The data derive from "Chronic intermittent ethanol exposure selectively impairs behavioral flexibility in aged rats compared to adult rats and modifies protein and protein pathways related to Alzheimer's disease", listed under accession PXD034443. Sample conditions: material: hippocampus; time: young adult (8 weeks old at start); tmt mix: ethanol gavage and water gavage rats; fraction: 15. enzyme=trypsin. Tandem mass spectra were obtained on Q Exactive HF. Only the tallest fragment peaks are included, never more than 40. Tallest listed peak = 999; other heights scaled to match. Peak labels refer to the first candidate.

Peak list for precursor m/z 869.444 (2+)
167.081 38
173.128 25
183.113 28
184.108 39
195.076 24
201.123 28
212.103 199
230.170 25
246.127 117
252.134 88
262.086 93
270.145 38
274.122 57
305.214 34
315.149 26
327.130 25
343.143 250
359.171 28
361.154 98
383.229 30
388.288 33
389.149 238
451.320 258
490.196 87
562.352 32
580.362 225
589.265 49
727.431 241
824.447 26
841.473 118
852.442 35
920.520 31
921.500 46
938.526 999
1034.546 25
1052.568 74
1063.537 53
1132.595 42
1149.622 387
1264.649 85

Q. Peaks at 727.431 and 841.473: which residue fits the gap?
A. Observed difference: 114.042. Matching residue: asparagine (N). Residue mass: 114.043.

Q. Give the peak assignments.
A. 451.320 = y1 +K[TMTpro] | 580.362 = y2 +E | 727.431 = y3 +F | 841.473 = y4 +N | 938.526 = y5 +P | 1052.568 = y6 +N | 1149.622 = y7 +P | 1264.649 = y8 +D | 201.123 = b2 +VT | 361.154 = b3 +C[Carbamidomethyl] | 589.265 = b5 +ID | 562.352 = y2-H2O | 824.447 = y4-NH3 | 920.520 = y5-H2O | 921.500 = y5-NH3 | 1132.595 = y7-NH3 | 183.113 = b2-H2O | 343.143 = b3-H2O | 173.128 = a2 | 184.108 = internal PN-CO | 212.103 = internal PN | 246.127 = internal C[Carbamidomethyl]I-CO | 262.086 = internal TC[Carbamidomethyl] | 274.122 = internal C[Carbamidomethyl]I | 327.130 = internal DPN | 359.171 = internal PNF | 389.149 = internal C[Carbamidomethyl]ID | 490.196 = internal TC[Carbamidomethyl]ID | 305.214 = whole tag

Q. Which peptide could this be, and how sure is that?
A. VTC[Carbamidomethyl]IDPNPNFEK[TMTpro] (0.99)